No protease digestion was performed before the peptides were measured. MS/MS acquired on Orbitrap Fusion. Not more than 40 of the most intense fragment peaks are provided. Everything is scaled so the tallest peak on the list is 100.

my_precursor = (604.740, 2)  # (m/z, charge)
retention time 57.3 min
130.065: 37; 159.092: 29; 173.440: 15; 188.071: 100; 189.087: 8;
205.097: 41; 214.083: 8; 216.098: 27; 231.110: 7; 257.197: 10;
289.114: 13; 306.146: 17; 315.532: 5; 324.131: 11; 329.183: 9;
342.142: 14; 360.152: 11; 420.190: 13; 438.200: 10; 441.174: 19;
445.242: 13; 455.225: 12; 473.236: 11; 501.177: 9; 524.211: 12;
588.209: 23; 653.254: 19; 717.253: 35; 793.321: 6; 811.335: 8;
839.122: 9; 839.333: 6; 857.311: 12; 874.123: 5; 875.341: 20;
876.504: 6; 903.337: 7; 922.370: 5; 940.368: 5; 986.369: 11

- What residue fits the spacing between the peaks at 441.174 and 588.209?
  Delta = 147.035; match: methionine (M) with oxidation (residue mass 147.035).

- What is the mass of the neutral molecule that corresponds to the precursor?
  By the relation M = (m/z − 1.00728) × 2, M is 1207.465 Da.

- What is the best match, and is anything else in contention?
  SESHM[Oxidation]EWTW
Match confidence: almost certain

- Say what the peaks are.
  {"immonium W": 159.09, "a2": 189.09, "y1": 205.10, "y2": 306.15, "b4": 441.17, "internal-ESHM[Oxidation]": 501.18, "b5-CH4SO": 524.21, "b5": 588.21, "b6-CH4SO": 653.25, "b6": 717.25, "b7-CH4SO": 839.33, "a7": 875.34, "b7": 903.34, "b8-H2O": 986.37}

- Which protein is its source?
  Phosphatidate phosphatase LPIN2 (LPIN2, Q92539), residues 258 to 266.

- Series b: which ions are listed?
  b4, b5, b6 and b7.